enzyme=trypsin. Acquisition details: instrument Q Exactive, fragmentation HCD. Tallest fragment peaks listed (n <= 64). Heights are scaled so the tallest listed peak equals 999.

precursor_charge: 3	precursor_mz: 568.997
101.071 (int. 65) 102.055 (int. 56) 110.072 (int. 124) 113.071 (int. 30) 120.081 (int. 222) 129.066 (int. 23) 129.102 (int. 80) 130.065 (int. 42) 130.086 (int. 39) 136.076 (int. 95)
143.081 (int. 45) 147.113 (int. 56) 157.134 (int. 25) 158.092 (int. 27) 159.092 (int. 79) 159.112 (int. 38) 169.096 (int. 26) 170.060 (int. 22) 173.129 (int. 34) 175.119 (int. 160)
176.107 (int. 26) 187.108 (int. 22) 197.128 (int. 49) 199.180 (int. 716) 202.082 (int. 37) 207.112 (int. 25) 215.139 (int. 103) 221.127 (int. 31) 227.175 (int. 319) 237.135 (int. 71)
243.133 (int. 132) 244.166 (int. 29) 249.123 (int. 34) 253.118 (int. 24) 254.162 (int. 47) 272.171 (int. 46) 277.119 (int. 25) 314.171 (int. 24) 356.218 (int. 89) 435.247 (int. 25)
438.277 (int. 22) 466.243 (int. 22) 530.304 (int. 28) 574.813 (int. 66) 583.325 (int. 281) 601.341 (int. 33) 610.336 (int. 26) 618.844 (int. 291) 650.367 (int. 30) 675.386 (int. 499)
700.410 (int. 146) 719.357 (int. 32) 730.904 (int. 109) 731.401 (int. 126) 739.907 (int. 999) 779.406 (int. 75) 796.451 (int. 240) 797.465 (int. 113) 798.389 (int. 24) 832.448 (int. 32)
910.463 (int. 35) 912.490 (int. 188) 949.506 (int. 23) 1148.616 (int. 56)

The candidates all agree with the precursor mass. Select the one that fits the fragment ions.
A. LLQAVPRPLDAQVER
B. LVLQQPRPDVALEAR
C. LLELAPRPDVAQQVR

The answer is C, LLELAPRPDVAQQVR. Matched ions (b and y): 5 for A, 2 for B and 12 for C.

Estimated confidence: 99%
Matched peaks:
  101.071 immonium Q
  102.055 immonium E
  158.092 y1-NH3
  169.096 internal-AP
  175.119 y1
  199.180 a2
  215.139 internal-LE-CO
  227.175 b2
  243.133 internal-LE
  254.162 internal-PR
  314.171 internal-ELA
  356.218 b3
  466.243 internal-PRPD
  530.304 y4
  574.813 y10-NH3++
  583.325 y10++
  601.341 y5
  610.336 y11-NH3++
  618.844 y11++
  675.386 y12++
  700.410 y6
  730.904 y13-H2O++
  731.401 y13-H2O++ iso1
  739.907 y13++
  796.451 y14++
  912.490 y8
  1148.616 y10-NH3